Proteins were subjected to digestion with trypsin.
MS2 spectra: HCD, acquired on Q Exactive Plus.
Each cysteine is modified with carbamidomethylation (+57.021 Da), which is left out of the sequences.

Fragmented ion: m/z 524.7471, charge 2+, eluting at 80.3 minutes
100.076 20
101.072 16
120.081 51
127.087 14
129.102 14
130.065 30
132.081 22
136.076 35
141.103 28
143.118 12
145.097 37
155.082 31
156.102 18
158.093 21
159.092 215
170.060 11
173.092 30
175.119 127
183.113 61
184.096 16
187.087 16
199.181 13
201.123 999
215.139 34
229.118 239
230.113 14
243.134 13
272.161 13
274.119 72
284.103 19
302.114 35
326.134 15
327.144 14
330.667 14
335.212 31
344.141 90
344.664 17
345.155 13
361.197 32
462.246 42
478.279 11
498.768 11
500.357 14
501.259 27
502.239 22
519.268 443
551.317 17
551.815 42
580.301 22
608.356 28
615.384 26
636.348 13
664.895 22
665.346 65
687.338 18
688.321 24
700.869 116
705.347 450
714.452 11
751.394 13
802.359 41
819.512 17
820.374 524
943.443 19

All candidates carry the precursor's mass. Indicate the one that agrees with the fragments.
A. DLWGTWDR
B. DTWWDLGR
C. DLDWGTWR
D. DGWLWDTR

C
Matched b and y ions stand at 3 for A, 1 for B, 7 for C and 1 for D.

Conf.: high
Assignments: y1-NH3 at 158.09; immonium W at 159.09; y1 at 175.12; a2 at 201.12; b2 at 229.12; internal-DW-CO at 274.12; internal-DW at 302.11; b3-H2O at 326.13; internal-WGT-H2O at 327.14; y5-NH3²⁺ at 344.66; internal-WGT at 345.16; y2 at 361.20; y3 at 462.25; y4-H2O at 501.26; y4-NH3 at 502.24; y4 at 519.27; y5-H2O at 687.34; y5-NH3 at 688.32; y5 at 705.35; y6-H2O at 802.36; y6 at 820.37